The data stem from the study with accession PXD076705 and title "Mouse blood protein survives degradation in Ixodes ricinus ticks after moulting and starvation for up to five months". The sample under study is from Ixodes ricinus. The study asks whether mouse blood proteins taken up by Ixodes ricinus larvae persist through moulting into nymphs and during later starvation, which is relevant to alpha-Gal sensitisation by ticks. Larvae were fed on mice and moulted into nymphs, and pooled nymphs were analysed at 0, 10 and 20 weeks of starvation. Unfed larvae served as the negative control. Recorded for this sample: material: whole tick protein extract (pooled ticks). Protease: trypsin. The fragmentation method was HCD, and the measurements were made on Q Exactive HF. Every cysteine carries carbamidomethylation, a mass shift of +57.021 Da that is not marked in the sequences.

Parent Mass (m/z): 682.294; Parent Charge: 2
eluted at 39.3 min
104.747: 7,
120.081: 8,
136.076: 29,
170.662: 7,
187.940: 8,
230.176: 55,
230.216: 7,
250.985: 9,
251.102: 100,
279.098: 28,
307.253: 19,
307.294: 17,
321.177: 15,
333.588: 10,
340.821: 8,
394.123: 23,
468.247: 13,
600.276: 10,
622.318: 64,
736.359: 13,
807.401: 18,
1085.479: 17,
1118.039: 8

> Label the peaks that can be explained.
321.177 [y_3]; 468.247 [y_4]; 622.318 [y_6]; 736.359 [y_7]; 807.401 [y_8]; 1085.479 [y_10]; 279.098 [b_2]; 394.123 [b_3]; 251.102 [a_2]; 120.081 [F immonium]; 136.076 [Y immonium]

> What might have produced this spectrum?
DYDYANPGFSSK
Probability correct: 0.99

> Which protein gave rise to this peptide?
Putative scp gapr-1 like scp-like extracellular protein (V5H6N1), residues 131 to 142; number of other genes with the same peptide: 2.

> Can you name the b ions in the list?
b2 and b3.